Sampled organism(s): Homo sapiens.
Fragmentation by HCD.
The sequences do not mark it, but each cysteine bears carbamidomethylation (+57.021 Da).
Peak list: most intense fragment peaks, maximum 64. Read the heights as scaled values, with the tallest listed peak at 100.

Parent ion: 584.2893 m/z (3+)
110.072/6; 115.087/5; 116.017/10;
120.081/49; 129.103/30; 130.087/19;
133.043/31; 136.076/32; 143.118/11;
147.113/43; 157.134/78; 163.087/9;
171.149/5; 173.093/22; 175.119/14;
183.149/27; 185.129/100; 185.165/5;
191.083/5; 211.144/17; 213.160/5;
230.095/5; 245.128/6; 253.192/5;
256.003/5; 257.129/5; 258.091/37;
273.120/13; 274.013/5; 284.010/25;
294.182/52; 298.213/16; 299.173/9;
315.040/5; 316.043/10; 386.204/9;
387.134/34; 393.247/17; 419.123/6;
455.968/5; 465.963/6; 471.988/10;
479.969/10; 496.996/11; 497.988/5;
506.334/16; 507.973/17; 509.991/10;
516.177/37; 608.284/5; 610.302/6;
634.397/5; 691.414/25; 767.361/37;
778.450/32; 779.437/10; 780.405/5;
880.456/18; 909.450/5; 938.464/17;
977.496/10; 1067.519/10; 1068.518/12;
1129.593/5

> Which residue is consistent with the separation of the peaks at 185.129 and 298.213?
The peaks are 113.084 apart, matching leucine or isoleucine (L/I) with residue mass 113.084.

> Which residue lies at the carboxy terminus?
Lysine, written K.

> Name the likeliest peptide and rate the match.
1) ALLPCEECSGQLVFK (0.99)

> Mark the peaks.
[(147.113, "y1 +K"), (294.182, "y2 +F"), (393.247, "y3 +V"), (506.334, "y4 +L"), (634.397, "y5 +Q"), (691.414, "y6 +G"), (778.450, "y7 +S"), (1067.519, "y9 +EC"), (185.129, "b2 +AL"), (298.213, "b3 +L"), (129.103, "y1-H2O"), (130.087, "y1-NH3"), (157.134, "a2"), (183.149, "internal-LP-CO"), (185.165, "internal-LV-CO"), (211.144, "internal-LP"), (213.160, "internal-LV"), (230.095, "internal-PC-CO"), (258.091, "internal-PC"), (273.120, "internal-SGQ"), (299.173, "internal-GQL"), (386.204, "internal-SGQL"), (387.134, "internal-PCE"), (419.123, "internal-CEE"), (516.177, "internal-PCEE"), (120.081, "imm F"), (133.043, "imm C(cam)"), (1068.518, "y9 iso1")]

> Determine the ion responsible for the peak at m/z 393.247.
It is y3 at m/z 393.247: the last 3 residues (VFK), charge 1+.

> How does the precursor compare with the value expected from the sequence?
Calculated m/z: 584.2883; error: +1.8 ppm.